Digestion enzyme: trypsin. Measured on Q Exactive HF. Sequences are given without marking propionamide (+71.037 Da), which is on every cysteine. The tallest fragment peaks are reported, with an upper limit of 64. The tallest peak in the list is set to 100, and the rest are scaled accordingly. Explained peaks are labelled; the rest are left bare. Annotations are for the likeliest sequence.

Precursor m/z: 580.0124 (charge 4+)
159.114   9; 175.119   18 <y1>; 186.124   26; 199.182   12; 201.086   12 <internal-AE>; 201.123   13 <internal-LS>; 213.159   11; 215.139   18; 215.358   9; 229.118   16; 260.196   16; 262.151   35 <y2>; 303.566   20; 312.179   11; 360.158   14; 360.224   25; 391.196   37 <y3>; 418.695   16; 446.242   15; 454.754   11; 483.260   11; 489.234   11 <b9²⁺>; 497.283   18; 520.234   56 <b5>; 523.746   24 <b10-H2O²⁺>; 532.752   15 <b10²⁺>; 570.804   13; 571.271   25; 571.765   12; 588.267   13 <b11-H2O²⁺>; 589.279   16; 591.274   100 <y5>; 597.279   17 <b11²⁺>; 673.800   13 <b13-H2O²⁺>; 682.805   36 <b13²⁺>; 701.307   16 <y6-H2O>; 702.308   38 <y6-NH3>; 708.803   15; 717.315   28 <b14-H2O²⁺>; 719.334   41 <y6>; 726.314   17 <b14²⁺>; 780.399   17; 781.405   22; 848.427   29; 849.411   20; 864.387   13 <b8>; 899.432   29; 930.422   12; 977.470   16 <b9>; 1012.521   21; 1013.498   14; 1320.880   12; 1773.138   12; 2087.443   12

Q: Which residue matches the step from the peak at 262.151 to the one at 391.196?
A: Peak-to-peak difference 129.045; matches glutamate (E), residue mass 129.043.

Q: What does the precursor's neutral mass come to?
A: 2316.020 Da, i.e. (m/z − 1.00728) × 4.

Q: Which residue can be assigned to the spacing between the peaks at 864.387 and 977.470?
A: The observed gap, 113.083, agrees with the residue mass of leucine or isoleucine (L/I), 113.084.

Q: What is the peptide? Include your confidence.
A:
#1 TSHGHCGLLSENGSFQAEESR	almost certain

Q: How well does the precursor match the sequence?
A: Taking 580.0120 as the calculated m/z, the error equals +0.7 ppm.

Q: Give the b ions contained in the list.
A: b5, b8, b9, b10, b11, b13 and b14.